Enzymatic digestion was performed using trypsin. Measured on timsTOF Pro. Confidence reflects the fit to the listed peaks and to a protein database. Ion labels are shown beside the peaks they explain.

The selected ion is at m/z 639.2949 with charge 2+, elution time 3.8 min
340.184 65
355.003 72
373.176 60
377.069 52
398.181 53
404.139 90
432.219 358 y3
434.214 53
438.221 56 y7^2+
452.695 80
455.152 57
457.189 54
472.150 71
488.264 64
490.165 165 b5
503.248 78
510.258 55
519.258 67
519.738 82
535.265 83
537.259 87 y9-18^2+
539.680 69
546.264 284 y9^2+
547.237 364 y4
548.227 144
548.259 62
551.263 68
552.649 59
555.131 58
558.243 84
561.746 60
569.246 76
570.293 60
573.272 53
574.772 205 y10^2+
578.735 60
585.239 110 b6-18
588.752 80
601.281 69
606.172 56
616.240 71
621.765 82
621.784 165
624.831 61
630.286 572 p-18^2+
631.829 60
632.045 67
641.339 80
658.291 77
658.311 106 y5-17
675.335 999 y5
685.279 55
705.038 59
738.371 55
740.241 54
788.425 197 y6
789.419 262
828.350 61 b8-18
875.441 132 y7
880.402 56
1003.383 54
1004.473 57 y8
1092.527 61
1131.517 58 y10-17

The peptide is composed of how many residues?
Number of residues: 11.

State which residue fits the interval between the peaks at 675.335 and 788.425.
The spacing comes out at 113.090. That corresponds to leucine or isoleucine (L/I), residue mass 113.084.

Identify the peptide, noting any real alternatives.
EGSESIKDQER (0.99)

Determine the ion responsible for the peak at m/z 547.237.
m/z: 547.237 | Ion: y4 | Description: the last 4 residues (DQER), charge 1+

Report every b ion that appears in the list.
b5.